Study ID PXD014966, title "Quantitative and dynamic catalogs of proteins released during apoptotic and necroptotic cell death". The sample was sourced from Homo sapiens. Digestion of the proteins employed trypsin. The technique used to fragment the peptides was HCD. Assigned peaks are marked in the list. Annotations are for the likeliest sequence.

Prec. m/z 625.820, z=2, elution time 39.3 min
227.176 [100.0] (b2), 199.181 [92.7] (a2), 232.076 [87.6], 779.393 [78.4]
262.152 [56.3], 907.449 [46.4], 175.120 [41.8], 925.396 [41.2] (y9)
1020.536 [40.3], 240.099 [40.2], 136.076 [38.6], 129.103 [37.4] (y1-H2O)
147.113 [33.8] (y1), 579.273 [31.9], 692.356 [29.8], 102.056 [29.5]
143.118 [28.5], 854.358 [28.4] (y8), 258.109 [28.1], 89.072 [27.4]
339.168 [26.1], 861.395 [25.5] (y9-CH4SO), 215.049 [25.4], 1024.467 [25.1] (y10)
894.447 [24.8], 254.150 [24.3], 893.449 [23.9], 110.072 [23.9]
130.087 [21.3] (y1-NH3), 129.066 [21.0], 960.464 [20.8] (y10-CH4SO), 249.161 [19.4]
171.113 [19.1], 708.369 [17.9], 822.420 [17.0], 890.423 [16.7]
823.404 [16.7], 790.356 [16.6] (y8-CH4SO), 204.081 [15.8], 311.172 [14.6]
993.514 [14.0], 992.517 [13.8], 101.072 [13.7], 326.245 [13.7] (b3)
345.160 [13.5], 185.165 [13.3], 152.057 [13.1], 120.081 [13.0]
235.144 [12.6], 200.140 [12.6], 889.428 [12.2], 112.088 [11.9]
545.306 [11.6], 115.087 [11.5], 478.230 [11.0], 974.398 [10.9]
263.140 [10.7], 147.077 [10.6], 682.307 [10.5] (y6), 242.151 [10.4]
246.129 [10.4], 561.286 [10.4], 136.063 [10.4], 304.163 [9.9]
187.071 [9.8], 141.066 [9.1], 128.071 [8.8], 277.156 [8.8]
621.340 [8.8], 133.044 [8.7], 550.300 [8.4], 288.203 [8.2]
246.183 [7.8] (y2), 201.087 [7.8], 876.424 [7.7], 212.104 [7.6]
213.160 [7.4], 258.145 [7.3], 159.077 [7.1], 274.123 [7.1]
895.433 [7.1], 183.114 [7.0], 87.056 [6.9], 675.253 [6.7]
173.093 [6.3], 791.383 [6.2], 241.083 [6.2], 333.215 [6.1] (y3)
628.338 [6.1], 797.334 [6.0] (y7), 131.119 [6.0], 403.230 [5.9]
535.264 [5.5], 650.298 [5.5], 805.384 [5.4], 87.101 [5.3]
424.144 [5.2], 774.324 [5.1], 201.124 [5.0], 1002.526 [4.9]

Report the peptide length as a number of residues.
12 amino acid residues.

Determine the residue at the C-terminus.
Residue: lysine (K).

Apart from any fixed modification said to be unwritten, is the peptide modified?
Yes, it has oxidation on M8.

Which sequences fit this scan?
ILVAGDSM(ox)DSVK
Certainty: 99%
Further peaks fit a co-eluting peptide: EQVANSAFVER (2+, m/z 625.32): y1 175.120, b2 258.109, y2 304.163, y3 403.230, y4 550.300, y5 621.340, y6 708.369, y8 893.449, y9 992.517